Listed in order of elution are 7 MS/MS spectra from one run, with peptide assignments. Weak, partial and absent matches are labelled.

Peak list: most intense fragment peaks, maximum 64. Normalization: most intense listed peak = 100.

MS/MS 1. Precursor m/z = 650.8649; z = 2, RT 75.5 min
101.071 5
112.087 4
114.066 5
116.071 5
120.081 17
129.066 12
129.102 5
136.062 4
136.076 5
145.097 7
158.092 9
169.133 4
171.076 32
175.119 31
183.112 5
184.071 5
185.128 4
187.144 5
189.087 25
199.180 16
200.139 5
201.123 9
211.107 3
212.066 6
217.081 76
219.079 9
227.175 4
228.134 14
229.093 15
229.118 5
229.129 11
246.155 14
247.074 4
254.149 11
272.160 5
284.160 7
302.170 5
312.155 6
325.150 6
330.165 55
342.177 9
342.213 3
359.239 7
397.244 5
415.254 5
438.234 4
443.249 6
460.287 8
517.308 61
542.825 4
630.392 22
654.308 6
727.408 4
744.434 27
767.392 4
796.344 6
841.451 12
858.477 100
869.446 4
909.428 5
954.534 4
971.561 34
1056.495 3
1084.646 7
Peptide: TDLINNLGTIAR
Chance of being right: 0.99
From protein: BMA-ENPL-1, isoform b (bma-enpl-1, A0A1P6C609)
Labelled peaks: 112.087 is Imm-R-17, 158.092 is y1-17, 175.119 is y1, 185.128 is internal-IA, 189.087 is a2, 199.180 is internal-LI-28, 200.139 is internal-IN-28, 201.123 is internal-DL-28, 217.081 is b2, 227.175 is internal-LI, 228.134 is internal-IN, 229.093 is internal-NN, 229.118 is internal-DL, 229.129 is y2-17, 246.155 is y2, 254.149 is internal-LGT-18, 272.160 is internal-LGT, 302.170 is a3, 312.155 is b3-18, 330.165 is b3, 342.177 is internal-INN, 342.213 is y3-17, 359.239 is y3, 415.254 is a4, 443.249 is b4, 460.287 is y4, 517.308 is y5, 542.825 is y10^2+, 630.392 is y6, 654.308 is b6-17, 727.408 is y7-17, 744.434 is y7, 767.392 is b7-17, 858.477 is y8, 954.534 is y9-17, 971.561 is y9, 1084.646 is y10
Probably co-isolated: DMFINDEFGSK, charge 2, m/z 651.79; its peaks: 247.074 is b2, 438.234 is y4, 796.344 is y7, 909.428 is y8, 1056.495 is y9

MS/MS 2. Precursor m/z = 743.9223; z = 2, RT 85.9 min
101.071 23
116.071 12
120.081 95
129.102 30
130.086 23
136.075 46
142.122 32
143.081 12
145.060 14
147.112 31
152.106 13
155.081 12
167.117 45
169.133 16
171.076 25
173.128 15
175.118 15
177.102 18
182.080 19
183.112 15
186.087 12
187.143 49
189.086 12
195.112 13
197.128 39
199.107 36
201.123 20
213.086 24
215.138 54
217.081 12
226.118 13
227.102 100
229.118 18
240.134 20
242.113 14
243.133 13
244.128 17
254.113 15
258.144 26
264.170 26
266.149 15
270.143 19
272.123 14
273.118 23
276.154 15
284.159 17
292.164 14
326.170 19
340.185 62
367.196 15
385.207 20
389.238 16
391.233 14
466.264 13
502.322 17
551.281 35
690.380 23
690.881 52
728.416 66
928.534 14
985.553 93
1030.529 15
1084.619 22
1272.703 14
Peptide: LTSTVGSLPELLEK
Chance of being right: 0.99
Labelled peaks: 129.102 is y1-18, 130.086 is y1-17, 147.112 is y1, 187.143 is a2, 197.128 is b2-18, 215.138 is b2, 226.118 is internal-VGS-18, 244.128 is internal-VGS, 258.144 is y2-18, 276.154 is y2, 284.159 is b3-18, 340.185 is internal-LPE, 385.207 is b4-18, 389.238 is y3, 502.322 is y4, 728.416 is y6, 928.534 is y8, 985.553 is y9, 1084.619 is y10, 1272.703 is y12

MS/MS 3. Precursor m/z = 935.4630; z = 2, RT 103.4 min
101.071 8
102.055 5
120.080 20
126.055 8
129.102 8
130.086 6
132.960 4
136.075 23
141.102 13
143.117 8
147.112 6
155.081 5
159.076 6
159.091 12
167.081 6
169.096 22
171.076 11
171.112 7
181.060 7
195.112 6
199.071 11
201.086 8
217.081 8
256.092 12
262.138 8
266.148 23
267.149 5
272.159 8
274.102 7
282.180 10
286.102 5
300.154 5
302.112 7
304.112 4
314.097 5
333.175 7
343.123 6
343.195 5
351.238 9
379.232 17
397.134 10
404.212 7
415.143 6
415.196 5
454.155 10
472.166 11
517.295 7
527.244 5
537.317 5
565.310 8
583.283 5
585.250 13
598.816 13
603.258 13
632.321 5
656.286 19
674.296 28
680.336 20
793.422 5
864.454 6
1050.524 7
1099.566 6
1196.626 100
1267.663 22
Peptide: ESDTGLAPPALWDIAADK
Chance of being right: 0.70
Next best: ESDTGLAPPALWDLAADK - 0.30
Labelled peaks (first sequence): 102.055 is a1, 129.102 is y1-18, 130.086 is y1-17, 141.102 is internal-AP-28, 143.117 is internal-GL-28, 147.112 is y1, 159.076 is internal-TG, 159.091 is Imm-W, 169.096 is internal-AP, 171.112 is internal-GL, 195.112 is internal-PP, 199.071 is b2-18, 217.081 is b2, 256.092 is internal-DTG-18, 262.138 is y2, 266.148 is internal-APP, 272.159 is internal-TGL, 274.102 is internal-DTG, 282.180 is internal-LAP, 300.154 is internal-DIA, 302.112 is internal-WD, 304.112 is a3, 314.097 is b3-18, 333.175 is y3, 343.195 is internal-TGLA, 379.232 is internal-LAPP, 404.212 is y4, 415.143 is b4-18, 415.196 is internal-LWD, 472.166 is b5-18, 517.295 is y5, 565.310 is internal-PPALW, 583.283 is internal-PALWD, 585.250 is b6-18, 598.816 is y11^2+, 603.258 is b6, 632.321 is y6, 656.286 is b7-18, 674.296 is b7, 680.336 is internal-PPALWD, 1099.566 is y10, 1196.626 is y11, 1267.663 is y12

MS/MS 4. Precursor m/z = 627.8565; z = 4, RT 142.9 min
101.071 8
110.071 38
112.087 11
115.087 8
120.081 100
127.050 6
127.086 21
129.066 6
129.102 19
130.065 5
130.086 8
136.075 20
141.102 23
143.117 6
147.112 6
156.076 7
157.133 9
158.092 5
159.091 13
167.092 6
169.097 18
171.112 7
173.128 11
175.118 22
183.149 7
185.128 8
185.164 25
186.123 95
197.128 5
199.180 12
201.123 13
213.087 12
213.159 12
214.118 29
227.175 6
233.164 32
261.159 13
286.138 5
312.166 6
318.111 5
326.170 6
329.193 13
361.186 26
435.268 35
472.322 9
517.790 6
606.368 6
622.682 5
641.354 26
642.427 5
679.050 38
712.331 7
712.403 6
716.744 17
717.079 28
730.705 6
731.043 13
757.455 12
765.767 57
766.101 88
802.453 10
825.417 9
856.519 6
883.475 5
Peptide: NVFIIGATNRPDIIDSAILRPGR
Chance of being right: 0.90
From protein: vesicle-fusing ATPase (Bm1994, A0A0J9XXY9)
Labelled peaks: 101.071 is internal-GA-28, 112.087 is Imm-R-17, 120.081 is Imm-F, 129.066 is internal-GA, 143.117 is internal-IG-28, 157.133 is internal-AI-28, 158.092 is y1-17, 171.112 is internal-IG, 175.118 is y1, 185.128 is internal-AI, 186.123 is a2, 199.180 is internal-II-28, 213.087 is internal-PD, 214.118 is b2, 227.175 is internal-II, 233.164 is internal-FI-28, 261.159 is internal-FI, 312.166 is y3-17, 326.170 is internal-PDI, 329.193 is y3, 361.186 is b3, 435.268 is y8^2+, 641.354 is y18^3+, 679.050 is y19^3+, 716.744 is y20^3+, 717.079 is y20^3+ M+1, 765.767 is y21^3+, 766.101 is y21^3+ M+1

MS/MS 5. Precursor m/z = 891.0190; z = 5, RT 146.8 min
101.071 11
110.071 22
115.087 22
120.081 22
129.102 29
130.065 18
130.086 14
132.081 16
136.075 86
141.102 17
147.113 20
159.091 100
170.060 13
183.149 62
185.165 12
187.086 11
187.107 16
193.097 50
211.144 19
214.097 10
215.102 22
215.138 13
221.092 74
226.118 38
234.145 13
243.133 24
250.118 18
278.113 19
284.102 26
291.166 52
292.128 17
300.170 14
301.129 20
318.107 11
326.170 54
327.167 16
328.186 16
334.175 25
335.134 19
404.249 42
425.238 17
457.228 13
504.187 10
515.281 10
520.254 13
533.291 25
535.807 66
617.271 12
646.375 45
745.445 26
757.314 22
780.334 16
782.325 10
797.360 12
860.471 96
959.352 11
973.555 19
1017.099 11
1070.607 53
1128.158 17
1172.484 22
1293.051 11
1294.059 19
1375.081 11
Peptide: GYIWNYGALPQTWEDPKHEHPATGAC[+57.0215]GDNDPIDVIEIGSK
Chance of being right: 0.90
From protein: inorganic diphosphatase (bma-pyp-1, A0A0H5S079)
Labelled peaks: 101.071 is Imm-Q, 110.071 is Imm-H, 129.102 is y1-18, 130.086 is y1-17, 136.075 is Imm-Y, 147.113 is y1, 159.091 is Imm-W, 183.149 is internal-LP-28, 187.107 is internal-DV-28, 193.097 is a2, 211.144 is internal-LP, 215.102 is internal-DV, 215.138 is internal-IE-28, 221.092 is b2, 226.118 is internal-PQ, 234.145 is y2, 243.133 is internal-IE, 250.118 is internal-NY-28, 278.113 is internal-NY, 291.166 is y3, 292.128 is internal-YGA, 300.170 is internal-IW, 301.129 is internal-WN, 326.170 is internal-DPI, 327.167 is internal-PQT, 328.186 is internal-IDV, 334.175 is b3, 335.134 is internal-NYG, 404.249 is y4, 425.238 is internal-PIDV, 457.228 is internal-DVIE, 515.281 is y5-18, 520.254 is b4, 533.291 is y5, 535.807 is y10^2+, 617.271 is b5-17, 646.375 is y6, 745.445 is y7, 757.314 is internal-PQTWED, 780.334 is b6-17, 797.360 is b6, 860.471 is y8, 973.555 is y9, 1070.607 is y10

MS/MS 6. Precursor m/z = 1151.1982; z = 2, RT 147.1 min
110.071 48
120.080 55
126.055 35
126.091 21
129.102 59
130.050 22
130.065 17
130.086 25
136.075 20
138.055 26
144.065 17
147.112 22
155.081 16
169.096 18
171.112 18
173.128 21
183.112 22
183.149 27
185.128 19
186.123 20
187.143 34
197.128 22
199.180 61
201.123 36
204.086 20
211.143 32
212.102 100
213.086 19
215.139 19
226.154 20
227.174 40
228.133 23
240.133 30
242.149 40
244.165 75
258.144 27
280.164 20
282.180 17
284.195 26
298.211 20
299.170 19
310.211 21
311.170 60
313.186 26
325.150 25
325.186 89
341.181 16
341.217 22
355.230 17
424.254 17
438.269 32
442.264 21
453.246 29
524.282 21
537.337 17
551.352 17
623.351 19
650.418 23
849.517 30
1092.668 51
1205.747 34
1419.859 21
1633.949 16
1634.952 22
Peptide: LLAGVTISQGGVLPNIQAVLLPK
Chance of being right: 0.90
From protein: Histone H2A (Bm7654, A0A1P6CD63)
Labelled peaks: 129.102 is y1-18, 130.086 is y1-17, 147.112 is y1, 199.180 is a2, 226.154 is y2-18, 227.174 is b2, 228.133 is internal-AGV, 240.133 is internal-GVT-18, 242.149 is internal-LAG, 244.165 is y2, 258.144 is internal-GVT, 284.195 is internal-AVL, 298.211 is b3, 299.170 is internal-QAV, 310.211 is internal-VLP, 313.186 is internal-IQA, 325.186 is internal-LPN, 341.217 is internal-LAGV, 355.230 is b4, 424.254 is internal-VLPN, 438.269 is internal-LPNI, 453.246 is internal-PNIQ, 524.282 is internal-PNIQA, 537.337 is b6-18, 623.351 is internal-PNIQAV, 650.418 is b7-18, 1092.668 is y10, 1205.747 is y11, 1633.949 is y16, 1634.952 is y16 M+1

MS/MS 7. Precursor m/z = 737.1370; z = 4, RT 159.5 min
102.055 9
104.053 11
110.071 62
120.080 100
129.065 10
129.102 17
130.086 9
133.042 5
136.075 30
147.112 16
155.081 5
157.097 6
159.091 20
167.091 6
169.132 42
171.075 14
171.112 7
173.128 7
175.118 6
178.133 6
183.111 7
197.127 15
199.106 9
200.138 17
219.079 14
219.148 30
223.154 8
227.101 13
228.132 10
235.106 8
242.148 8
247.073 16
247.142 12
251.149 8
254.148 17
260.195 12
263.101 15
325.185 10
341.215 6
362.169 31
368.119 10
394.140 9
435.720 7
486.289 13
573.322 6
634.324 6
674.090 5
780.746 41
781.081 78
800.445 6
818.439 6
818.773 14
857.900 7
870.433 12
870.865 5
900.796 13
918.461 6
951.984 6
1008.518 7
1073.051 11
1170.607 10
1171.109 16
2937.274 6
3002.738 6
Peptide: VFDMLPVGALIDDHILC[+57.0215]VHGGLSPEIK
Chance of being right: 0.90
From protein: Serine/threonine-protein phosphatase (bma-pph-6, A0A0H5S2J7)
Labelled peaks: 102.055 is Imm-E, 104.053 is Imm-M, 110.071 is Imm-H, 120.080 is Imm-F, 129.102 is y1-18, 130.086 is y1-17, 133.042 is Imm-C(cam), 147.112 is y1, 219.148 is a2, 228.132 is internal-VGA, 242.148 is internal-GAL, 247.142 is b2, 254.148 is internal-PVG, 260.195 is y2, 325.185 is internal-PVGA, 341.215 is internal-VGAL, 362.169 is b3, 368.119 is internal-DDH, 394.140 is internal-FDM, 486.289 is y4, 573.322 is y5, 780.746 is y22^3+, 781.081 is y22^3+ M+1, 800.445 is y8, 818.439 is y23^3+, 818.773 is y23^3+ M+1, 951.984 is y17^2+, 1008.518 is y18^2+, 1170.607 is y22^2+, 1171.109 is y22^2+ M+1

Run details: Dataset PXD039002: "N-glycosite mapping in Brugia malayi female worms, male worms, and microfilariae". Biological source: Brugia malayi. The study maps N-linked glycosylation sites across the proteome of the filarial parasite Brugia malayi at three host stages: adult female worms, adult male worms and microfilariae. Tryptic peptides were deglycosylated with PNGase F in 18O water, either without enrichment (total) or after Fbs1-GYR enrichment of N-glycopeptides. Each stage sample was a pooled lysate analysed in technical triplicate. Experimental condition: material: microfilariae; time: microfilariae; treatment: PNGase F deglycosylation in 18O water; extract: total tryptic peptides (no enrichment). The digestion used trypsin. Measured on Q Exactive (HCD).